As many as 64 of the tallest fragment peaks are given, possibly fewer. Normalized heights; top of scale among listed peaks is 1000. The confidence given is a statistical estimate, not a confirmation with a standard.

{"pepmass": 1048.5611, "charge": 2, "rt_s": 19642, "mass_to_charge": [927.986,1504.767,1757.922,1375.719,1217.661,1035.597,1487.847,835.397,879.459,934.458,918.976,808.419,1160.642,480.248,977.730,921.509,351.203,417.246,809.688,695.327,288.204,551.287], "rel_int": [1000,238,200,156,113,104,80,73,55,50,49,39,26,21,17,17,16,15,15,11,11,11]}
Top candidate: QLPPGVEASGILVTMADELR
Certainty: very strong, 98%
Theoretical neutral mass: 2095.0983 Da | Bonds covered: 10 of 19 | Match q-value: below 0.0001
Fragment ions: 288.204: y2, 351.203: internal PPGV, 417.246: y3, 480.248: internal PPGVE, 551.287: internal PPGVEA, 835.397: y7, 879.459: b9, 918.976: y18-18^2+, 927.986: y18^2+, 934.458: y8, 1160.642: y10, 1217.661: y11, 1375.719: y13, 1504.767: y14, 1757.922: y17

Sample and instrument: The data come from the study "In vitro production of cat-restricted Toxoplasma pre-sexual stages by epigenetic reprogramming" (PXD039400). The study's record names Homo sapiens and Toxoplasma gondii RH. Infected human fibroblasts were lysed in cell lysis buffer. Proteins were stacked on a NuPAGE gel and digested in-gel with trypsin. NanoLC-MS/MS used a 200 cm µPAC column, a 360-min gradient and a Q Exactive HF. Recorded for this sample: strain: RH AP2XII-1 mAID / AP2XI-2 mAID; material: infected human foreskin fibroblast cells; genotype: AP2XII-1 and AP2XI-2 conditional double knockdown (auxin-inducible degron); treatment: indole-3-acetic acid (AP2 depletion); time: 48 h; medium: DMEM with 10% fetal bovine serum. Protease for the digest: trypsin. Acquisition was done on Q Exactive HF.